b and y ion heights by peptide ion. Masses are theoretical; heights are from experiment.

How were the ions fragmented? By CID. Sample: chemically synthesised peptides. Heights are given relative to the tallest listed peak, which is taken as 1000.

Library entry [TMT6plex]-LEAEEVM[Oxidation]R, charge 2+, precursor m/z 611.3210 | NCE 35
801.419 : 1000 (b5)
672.377 : 660 (b4)
550.265 : 570 (y4)
900.488 : 510 (b6)
421.223 : 480 (y3)
472.297 : 470 (b2)
750.345 : 280 (y6)
879.388 : 250 (y7)
343.254 : 220 (b1)
1047.523 : 200 (b7)
543.334 : 130 (b3)
679.308 : 70 (y5)
322.154 : 40 (y2)
175.119 : 30 (y1)
340.158 : 20 (y5++)

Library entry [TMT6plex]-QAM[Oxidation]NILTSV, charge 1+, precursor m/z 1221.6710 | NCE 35
916.512 : 1000 (b6)
1017.560 : 940 (b7)
803.428 : 810 (b5)
1104.592 : 490 (b8)
690.344 : 270 (b4)
429.266 : 100 (b2)
576.301 : 80 (b3)
358.229 : 50 (b1)
864.450 : 20 (y8)

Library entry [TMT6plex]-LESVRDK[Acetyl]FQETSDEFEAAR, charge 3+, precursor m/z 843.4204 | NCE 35
903.957 : 1000 (b13++)
968.479 : 510 (b14++)
722.347 : 470 (y6)
1106.534 : 390 (b16++)
1028.982 : 260 (y17++)
1025.453 : 210 (y9)
1093.503 : 190 (y18++)
593.304 : 180 (y5)
752.404 : 180 (b10++)
929.525 : 180 (b6)
1142.053 : 160 (b17++)
465.266 : 150 (b6++)
1042.013 : 150 (b15++)
1177.571 : 130 (b18++)
687.883 : 120 (b9++)
924.406 : 120 (y8)
1154.496 : 100 (y10)
317.193 : 90 (y3)
472.297 : 90 (b2)
802.928 : 90 (b11++)
623.853 : 80 (b8++)
343.254 : 60 (b1)
559.329 : 60 (b3)
1599.729 : 60 (y13)
550.319 : 50 (b7++)
658.397 : 50 (b4)
407.753 : 40 (b5++)
985.466 : 40 (y16++)
1282.555 : 40 (y11)
800.368 : 30 (y13++)
814.498 : 30 (b5)
935.932 : 30 (y15++)
1099.631 : 30 (b7)
1246.699 : 30 (b8)
1429.623 : 30 (y12)
446.236 : 20 (y4)
846.444 : 20 (b12++)
513.230 : 10 (y9++)
577.752 : 10 (y10++)
715.315 : 10 (y12++)
1374.758 : 10 (b9)
1503.800 : 10 (b10)

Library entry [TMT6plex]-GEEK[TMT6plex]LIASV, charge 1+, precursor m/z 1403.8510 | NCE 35
1128.703 : 1000 (b6)
1199.740 : 820 (b7)
1015.619 : 800 (b5)
902.535 : 440 (b4)
1286.772 : 390 (b8)
859.581 : 110 (y6)
988.624 : 110 (y7)
545.277 : 30 (b3)
1117.667 : 20 (y8)
416.234 : 10 (b2)

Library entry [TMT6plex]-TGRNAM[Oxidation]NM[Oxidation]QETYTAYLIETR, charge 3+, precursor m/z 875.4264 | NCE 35
829.877 : 1000 (b12++)
966.525 : 1000 (y8)
1175.056 : 1000 (b18++)
276.167 : 667 (y2)
633.300 : 667 (b9++)
794.441 : 667 (y6)
997.451 : 667 (b15++)
1110.535 : 667 (b17++)
1129.589 : 667 (y9)
1230.636 : 667 (y10)
697.821 : 333 (b10++)
748.345 : 333 (b11++)
915.919 : 333 (b14++)
1053.993 : 333 (b16++)

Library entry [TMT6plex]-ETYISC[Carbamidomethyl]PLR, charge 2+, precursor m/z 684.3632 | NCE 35
1009.514 : 1000 (y8)
623.324 : 791 (b3)
736.408 : 731 (b4)
983.471 : 716 (b6)
632.318 : 492 (y5)
359.213 : 478 (b1)
823.440 : 463 (b5)
908.466 : 463 (y7)
1193.607 : 418 (b8)
745.403 : 403 (y6)
460.260 : 313 (b2)
385.256 : 194 (y3)
545.286 : 194 (y4)
1080.523 : 75 (b7)
505.260 : 45 (y8++)

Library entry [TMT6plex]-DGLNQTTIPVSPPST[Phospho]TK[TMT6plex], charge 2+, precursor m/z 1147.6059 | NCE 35
1665.866 : 1000 (y13)
515.303 : 890 (b3)
1072.584 : 730 (b8)
1222.628 : 540 (y9)
939.475 : 450 (y6)
629.346 : 440 (b4)
1355.737 : 320 (b11)
402.219 : 220 (b2)
345.197 : 100 (b1)
376.276 : 90 (y1)
975.511 : 60 (y16++)
1950.015 : 60 (y16)
833.437 : 50 (y13++)
1779.909 : 50 (y14)
1918.936 : 50 (b16)
1125.575 : 40 (y8)
1169.636 : 40 (b9)
890.458 : 20 (y14++)
959.500 : 20 (b7)
842.422 : 10 (y5)
947.000 : 10 (y15++)

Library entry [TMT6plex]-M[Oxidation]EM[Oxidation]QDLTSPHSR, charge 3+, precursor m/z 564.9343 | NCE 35
684.342 : 1000 (y6)
496.263 : 679 (y4)
583.295 : 643 (y5)
896.369 : 536 (b5)
520.760 : 286 (y9++)
456.730 : 250 (y8++)
399.210 : 214 (y3)
653.284 : 214 (b3)
781.342 : 214 (b4)
797.426 : 214 (y7)
759.842 : 179 (b11++)
506.248 : 143 (b2)
912.453 : 143 (y8)
342.675 : 107 (y6++)
716.326 : 107 (b10++)
1009.453 : 107 (b6)
175.119 : 71 (y1)
248.635 : 71 (y4++)
262.151 : 71 (y2)
292.151 : 71 (y5++)
377.206 : 71 (b1)
594.277 : 36 (y10++)

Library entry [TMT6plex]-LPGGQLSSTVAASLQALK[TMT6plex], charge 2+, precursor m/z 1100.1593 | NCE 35
929.036 : 1000 (y17++)
1857.064 : 960 (y17)
1030.646 : 820 (y8)
888.572 : 580 (y6)
959.609 : 530 (y7)
1404.826 : 440 (y12)
1240.710 : 310 (b11)
343.254 : 300 (b1)
376.276 : 300 (y1)
1129.714 : 300 (y9)
1311.747 : 280 (b12)
560.397 : 260 (y3)
688.456 : 260 (y4)
1169.673 : 250 (b10)
1230.762 : 250 (y10)
1317.794 : 250 (y11)
801.540 : 240 (y5)
489.360 : 220 (y2)
682.409 : 220 (b5)
795.493 : 220 (b6)
1517.910 : 220 (y13)
1070.604 : 180 (b9)
969.557 : 170 (b8)
882.525 : 150 (b7)
1824.043 : 150 (b17)
1710.959 : 130 (b16)
1639.922 : 120 (b15)
1398.779 : 100 (b13)
659.401 : 90 (y11++)
554.350 : 50 (b4)
880.509 : 50 (y16++)
1702.990 : 50 (y15)
1511.863 : 40 (b14)
1645.969 : 30 (y14)
497.328 : 20 (b3)
1760.011 : 20 (y16)

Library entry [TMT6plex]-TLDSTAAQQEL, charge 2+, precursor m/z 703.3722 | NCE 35
1017.541 : 1000 (b8)
889.483 : 863 (b7)
818.446 : 773 (b6)
1145.600 : 409 (b9)
588.299 : 364 (y5)
747.409 : 318 (b5)
517.262 : 273 (y4)
389.203 : 227 (y3)
659.336 : 227 (y6)
559.329 : 136 (b3)
646.361 : 136 (b4)
261.145 : 91 (y2)
444.302 : 91 (b2)
760.384 : 91 (y7)
847.416 : 91 (y8)
962.443 : 45 (y9)

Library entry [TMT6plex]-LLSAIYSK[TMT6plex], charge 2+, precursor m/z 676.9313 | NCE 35
626.371 : 1000 (y3)
897.524 : 900 (y6)
1010.608 : 840 (y7)
343.254 : 710 (b1)
727.492 : 710 (b5)
456.338 : 660 (b2)
614.407 : 650 (b4)
739.455 : 560 (y4)
463.308 : 520 (y2)
543.370 : 430 (b3)
810.492 : 430 (y5)
890.555 : 310 (b6)
376.276 : 220 (y1)
977.587 : 180 (b7)